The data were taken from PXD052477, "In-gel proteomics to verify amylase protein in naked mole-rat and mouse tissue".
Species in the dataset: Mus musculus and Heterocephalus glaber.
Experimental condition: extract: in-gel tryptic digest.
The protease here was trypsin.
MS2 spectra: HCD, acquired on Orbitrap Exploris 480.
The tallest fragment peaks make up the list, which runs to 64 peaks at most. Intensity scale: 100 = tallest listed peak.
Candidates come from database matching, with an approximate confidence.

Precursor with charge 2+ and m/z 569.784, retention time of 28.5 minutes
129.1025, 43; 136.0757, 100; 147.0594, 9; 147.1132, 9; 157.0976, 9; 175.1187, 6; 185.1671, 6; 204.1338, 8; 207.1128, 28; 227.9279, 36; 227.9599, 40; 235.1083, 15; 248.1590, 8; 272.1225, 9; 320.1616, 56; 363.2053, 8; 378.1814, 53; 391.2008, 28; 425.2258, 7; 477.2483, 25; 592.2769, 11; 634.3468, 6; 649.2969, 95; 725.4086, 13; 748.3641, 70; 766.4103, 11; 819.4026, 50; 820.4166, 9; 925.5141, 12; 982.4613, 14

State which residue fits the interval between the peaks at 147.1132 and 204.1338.
The observed gap, 57.0206, agrees with the residue mass of glycine (G), 57.0215.

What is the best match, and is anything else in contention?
{"GVYAVGDVC[Propionamide]GK": "high, 90%"}

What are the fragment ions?
a(2) 129.1025 | immonium Y 136.0757 | y(1) 147.1132 | b(2) 157.0976 | y(2) 204.1338 | int. YA-CO 207.1128 | int. YA 235.1083 | int. VGD 272.1225 | b(3) 320.1616 | a(4) 363.2053 | y(3) 378.1814 | b(4) 391.2008 | y(4) 477.2483 | y(5) 592.2769 | y(6) 649.2969 | y(7) 748.3641 | y(8) 819.4026 | y(9) 982.4613